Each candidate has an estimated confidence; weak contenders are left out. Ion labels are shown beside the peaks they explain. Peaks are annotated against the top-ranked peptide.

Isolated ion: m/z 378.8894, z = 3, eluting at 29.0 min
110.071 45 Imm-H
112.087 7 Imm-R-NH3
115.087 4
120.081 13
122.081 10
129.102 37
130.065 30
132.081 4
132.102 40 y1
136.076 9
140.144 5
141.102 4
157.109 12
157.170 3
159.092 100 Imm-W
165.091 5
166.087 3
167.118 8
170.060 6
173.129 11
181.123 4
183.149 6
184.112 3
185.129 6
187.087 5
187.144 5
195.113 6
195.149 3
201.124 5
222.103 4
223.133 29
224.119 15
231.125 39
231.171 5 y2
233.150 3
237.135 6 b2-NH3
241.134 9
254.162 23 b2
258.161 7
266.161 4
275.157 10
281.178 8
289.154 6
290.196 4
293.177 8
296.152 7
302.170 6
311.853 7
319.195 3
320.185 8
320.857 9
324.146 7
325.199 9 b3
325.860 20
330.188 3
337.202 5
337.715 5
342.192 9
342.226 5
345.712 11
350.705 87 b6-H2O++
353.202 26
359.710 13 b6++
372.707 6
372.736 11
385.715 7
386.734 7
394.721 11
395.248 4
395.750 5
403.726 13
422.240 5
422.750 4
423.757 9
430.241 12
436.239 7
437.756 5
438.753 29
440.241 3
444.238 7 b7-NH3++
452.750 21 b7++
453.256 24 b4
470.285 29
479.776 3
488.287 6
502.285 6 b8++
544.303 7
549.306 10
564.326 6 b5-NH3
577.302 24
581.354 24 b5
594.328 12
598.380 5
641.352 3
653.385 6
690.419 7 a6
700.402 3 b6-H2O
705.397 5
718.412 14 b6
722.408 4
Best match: RPAQKHWVL
How sure: very high, 99%
Also possible: none close
PTMs: none; Precursor error: +0.5 ppm; Intensity explained: 38%; Bond coverage: 7 of 8; Taxon: Homo sapiens

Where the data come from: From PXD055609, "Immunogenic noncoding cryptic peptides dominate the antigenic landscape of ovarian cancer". In terms of species, the sample is from Homo sapiens. Digestion enzyme: none used. The instrument was Orbitrap Eclipse, and the fragmentation method was HCD.